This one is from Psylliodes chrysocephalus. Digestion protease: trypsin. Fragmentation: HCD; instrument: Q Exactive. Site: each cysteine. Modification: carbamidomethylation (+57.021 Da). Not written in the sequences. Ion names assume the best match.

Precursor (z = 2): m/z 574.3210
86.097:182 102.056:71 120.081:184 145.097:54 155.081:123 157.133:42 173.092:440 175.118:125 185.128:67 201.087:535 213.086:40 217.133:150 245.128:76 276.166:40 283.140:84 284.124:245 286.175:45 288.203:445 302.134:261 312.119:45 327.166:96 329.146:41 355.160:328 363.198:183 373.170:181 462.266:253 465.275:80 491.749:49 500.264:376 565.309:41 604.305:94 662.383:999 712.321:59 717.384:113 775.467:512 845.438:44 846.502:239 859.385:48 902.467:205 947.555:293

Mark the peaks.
{"y1 +R": 175.12, "y2 +T": 276.17, "y3 +S": 363.20, "y4 +V": 462.27, "y6 +SL": 662.38, "y7 +I": 775.47, "y8 +A": 846.50, "y9 +T": 947.56, "b2 +AE": 201.09, "b3 +T": 302.13, "b4 +A": 373.17, "y9-H2O^2+": 465.28, "b3-H2O": 284.12, "b4-H2O": 355.16, "a2": 173.09, "precursor-H2O^2+": 565.31, "int AI-CO": 157.13, "int AI": 185.13, "int TAI": 286.18, "Imm-L/I": 86.10, "Imm-E": 102.06}

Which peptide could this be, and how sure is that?
AETAISLVSTR
Posterior probability: 99%

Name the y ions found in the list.
y1, y2, y3, y4, y6, y7, y8 and y9.

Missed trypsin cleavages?
No site was missed.

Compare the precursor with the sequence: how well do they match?
A theoretical m/z of 574.3195 puts the error at +2.6 ppm.